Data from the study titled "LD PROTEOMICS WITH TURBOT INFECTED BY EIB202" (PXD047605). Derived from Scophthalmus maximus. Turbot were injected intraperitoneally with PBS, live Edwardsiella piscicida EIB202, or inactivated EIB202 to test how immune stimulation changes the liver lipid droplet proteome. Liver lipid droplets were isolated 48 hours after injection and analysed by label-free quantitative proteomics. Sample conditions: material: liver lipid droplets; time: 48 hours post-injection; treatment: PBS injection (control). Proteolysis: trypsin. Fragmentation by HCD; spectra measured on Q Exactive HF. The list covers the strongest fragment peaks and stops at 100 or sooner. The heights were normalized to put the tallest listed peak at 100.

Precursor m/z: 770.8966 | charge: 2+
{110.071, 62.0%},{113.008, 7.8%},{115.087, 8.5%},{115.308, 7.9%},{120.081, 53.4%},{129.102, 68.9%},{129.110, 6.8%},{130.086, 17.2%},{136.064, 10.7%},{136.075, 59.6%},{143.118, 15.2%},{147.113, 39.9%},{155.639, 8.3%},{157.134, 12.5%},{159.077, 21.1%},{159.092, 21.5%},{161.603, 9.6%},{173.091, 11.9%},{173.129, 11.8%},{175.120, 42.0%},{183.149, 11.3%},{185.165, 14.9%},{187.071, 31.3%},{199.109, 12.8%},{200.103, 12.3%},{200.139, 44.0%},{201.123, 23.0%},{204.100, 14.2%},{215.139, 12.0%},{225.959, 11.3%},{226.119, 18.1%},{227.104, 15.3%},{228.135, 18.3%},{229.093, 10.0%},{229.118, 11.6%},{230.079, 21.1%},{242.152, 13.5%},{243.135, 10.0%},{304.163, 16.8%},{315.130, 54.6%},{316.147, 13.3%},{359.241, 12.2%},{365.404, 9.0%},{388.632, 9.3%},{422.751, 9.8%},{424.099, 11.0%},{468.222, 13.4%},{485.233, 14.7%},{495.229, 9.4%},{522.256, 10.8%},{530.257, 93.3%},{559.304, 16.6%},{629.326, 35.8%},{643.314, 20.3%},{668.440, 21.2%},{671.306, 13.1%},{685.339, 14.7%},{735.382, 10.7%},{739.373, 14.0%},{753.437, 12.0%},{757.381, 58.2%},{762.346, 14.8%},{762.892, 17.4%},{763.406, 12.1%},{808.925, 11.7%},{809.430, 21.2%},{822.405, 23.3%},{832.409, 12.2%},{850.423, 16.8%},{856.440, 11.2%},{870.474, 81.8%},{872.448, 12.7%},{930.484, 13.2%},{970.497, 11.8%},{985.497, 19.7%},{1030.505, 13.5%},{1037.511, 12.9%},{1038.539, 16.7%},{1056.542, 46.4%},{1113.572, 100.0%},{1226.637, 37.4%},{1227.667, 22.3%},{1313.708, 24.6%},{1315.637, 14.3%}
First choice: DAQLGWLQVPEER
Confidence in the match: fairly high
Lower-ranked matches: n/a
Mods: none
Theoretical neutral mass: 1539.7682 Da
Share of listed intensity explained: 37%
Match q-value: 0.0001
Measured neutral mass: 1539.779 Da
Residues the ladder does not order: D1-A2, P10-E11
Fragment ions:
159.077 → a2
159.092 → W immonium
175.120 → y1
187.071 → b2
304.163 → y2
315.130 → b3
485.233 → b5
530.257 → y4
629.326 → y5
671.306 → b6
739.373 → y6-H2O
757.381 → y6
870.474 → y7
1038.539 → y8-H2O
1056.542 → y8
1113.572 → y9
1226.637 → y10